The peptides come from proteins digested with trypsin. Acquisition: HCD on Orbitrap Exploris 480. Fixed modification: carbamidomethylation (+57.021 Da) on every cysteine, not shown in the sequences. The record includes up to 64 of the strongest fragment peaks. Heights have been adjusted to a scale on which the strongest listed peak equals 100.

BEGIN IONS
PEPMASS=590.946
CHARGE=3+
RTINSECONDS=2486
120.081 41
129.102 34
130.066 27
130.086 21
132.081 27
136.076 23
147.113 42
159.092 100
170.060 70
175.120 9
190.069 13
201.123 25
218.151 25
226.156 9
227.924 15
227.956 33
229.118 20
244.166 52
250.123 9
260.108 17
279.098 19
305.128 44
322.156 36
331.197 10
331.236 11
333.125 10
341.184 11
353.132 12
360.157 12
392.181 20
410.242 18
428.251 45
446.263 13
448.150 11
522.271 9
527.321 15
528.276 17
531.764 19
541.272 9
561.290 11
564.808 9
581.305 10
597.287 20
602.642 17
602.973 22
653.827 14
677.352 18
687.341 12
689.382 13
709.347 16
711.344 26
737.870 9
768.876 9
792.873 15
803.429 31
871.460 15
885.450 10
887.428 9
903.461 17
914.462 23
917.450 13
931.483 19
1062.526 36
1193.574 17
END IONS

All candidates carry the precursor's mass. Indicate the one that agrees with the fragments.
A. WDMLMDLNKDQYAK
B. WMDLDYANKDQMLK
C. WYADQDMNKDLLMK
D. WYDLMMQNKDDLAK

Answer: D
The matched b and y ions number 3 for A, 2 for B, 3 for C and 15 for D.

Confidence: confident
Explained peaks: y1 (147.11) | y2 (218.15) | y3 (331.24) | y4 (446.26) | y5 (561.29) | y6 (689.38) | y7 (803.43) | y8 (931.48) | y9 (1062.53) | y9(2+) (531.76) | y10 (1193.57) | y10(2+) (597.29) | y11(2+) (653.83) | y12(2+) (711.34) | y13(2+) (792.87) | y1-H2O (129.10) | y1-NH3 (130.09) | y2-NH3 (201.12) | y4-H2O (428.25) | y8-NH3 (914.46) | a2 (322.16) | internal DL (229.12) | internal MQ (260.11) | internal YD (279.10) | internal DLM (360.16) | internal YDL (392.18) | imm(Y) (136.08) | imm(W) (159.09)